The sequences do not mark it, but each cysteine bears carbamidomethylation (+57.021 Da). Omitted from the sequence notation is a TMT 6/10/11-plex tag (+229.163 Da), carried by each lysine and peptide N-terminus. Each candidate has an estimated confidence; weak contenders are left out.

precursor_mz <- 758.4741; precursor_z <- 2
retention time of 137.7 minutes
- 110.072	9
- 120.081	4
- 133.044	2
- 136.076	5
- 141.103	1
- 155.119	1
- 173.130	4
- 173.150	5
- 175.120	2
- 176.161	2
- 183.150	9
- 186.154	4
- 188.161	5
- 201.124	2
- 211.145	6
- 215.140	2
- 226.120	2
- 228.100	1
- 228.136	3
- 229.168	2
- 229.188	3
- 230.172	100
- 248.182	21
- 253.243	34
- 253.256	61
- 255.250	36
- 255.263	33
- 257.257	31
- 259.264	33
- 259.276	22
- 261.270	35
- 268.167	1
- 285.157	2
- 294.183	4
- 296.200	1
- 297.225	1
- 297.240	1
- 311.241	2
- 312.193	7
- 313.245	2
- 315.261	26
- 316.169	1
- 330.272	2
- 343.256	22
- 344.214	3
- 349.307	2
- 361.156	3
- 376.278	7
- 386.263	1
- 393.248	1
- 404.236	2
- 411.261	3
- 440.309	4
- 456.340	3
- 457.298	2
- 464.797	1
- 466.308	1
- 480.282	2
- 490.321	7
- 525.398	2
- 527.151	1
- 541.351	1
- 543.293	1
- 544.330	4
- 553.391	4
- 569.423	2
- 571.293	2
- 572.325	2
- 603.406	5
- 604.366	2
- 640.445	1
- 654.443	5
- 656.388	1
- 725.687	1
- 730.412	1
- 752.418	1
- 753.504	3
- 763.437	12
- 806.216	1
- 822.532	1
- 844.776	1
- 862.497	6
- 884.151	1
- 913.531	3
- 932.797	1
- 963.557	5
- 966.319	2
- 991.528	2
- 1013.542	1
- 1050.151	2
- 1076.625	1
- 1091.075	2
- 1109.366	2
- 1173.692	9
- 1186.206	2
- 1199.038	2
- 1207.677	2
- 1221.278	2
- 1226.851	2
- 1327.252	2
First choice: LPITVCINK
Confidence: very strong, 99%
Elemental formula: C63[13C]8H124N14[15N]2O17S | Explained intensity: 32% | Bond coverage: 8 of 8 | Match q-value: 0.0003 | Protein match: 116 kDa U5 small nuclear ribonucleoprotein component (MGAL_10B004297, A0A8B6CI49) | Taxon: Mytilus galloprovincialis | Measured neutral mass: 1514.934 Da | Residues whose order the peaks leave open: none
Fragment ions: C(cam) immonium = 133.044; intact tag = 230.172; a1 = 315.261; b1 = 343.256; y1 = 376.278; b2 = 440.309; y2 = 490.321; a3 = 525.398; b3 = 553.391; y3 = 603.406; b4 = 654.443; b5 = 753.504; y4 = 763.437; y5 = 862.497; y6 = 963.557; y8 = 1173.692

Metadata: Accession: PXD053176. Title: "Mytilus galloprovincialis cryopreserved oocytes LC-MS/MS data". The origin of the sample is Mytilus galloprovincialis. Protease used: trypsin. Data were collected on LTQ Orbitrap Elite.